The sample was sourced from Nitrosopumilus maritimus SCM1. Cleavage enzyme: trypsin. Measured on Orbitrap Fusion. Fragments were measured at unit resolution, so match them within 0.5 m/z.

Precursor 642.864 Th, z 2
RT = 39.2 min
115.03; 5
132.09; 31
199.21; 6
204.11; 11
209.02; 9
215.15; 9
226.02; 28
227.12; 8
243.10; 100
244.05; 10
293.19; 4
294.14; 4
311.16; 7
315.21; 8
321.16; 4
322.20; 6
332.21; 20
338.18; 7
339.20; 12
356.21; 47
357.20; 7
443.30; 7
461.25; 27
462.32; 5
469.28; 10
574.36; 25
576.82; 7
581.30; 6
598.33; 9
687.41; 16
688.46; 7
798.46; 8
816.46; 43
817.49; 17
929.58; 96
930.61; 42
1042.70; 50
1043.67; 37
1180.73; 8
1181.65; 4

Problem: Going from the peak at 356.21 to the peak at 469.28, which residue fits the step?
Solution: Measured gap 113.07 versus residue mass 113.08: a match to leucine or isoleucine (L/I).

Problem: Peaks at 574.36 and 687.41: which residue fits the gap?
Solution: Here the gap is 113.05, a match for leucine or isoleucine (L/I) with its residue mass of 113.08.

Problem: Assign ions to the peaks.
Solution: {"204.11": "y2", "332.21": "y3", "461.25": "y4", "574.36": "y5", "687.41": "y6", "816.46": "y7", "929.58": "y8", "1042.70": "y9", "243.10": "b2", "356.21": "b3", "469.28": "b4", "598.33": "b5", "315.21": "y3-NH3", "443.30": "y4-H2O", "798.46": "y7-H2O", "576.82": "y10-H2O^2", "226.02": "b2-NH3", "338.18": "b3-H2O", "339.20": "b3-NH3", "581.30": "b5-NH3", "215.15": "a2", "357.20": "b3 M+1", "462.32": "y4 M+1", "688.46": "y6 M+1", "817.49": "y7 M+1", "930.61": "y8 M+1", "1043.67": "y9 M+1"}

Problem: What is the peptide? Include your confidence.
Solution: NQILELLEQGK
How sure: 99%

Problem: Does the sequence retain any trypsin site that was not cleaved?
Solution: No site was missed.

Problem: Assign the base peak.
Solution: That peak, m/z 243.10, is b2: the first 2 residues (NQ), charge 1+.

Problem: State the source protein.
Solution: Exosome complex component Rrp42 (rrp42, A9A5D0), residues 13 to 23.

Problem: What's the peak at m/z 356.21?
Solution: At m/z 356.21 the ion is b3, which denotes the first 3 residues (NQI), charge 1+.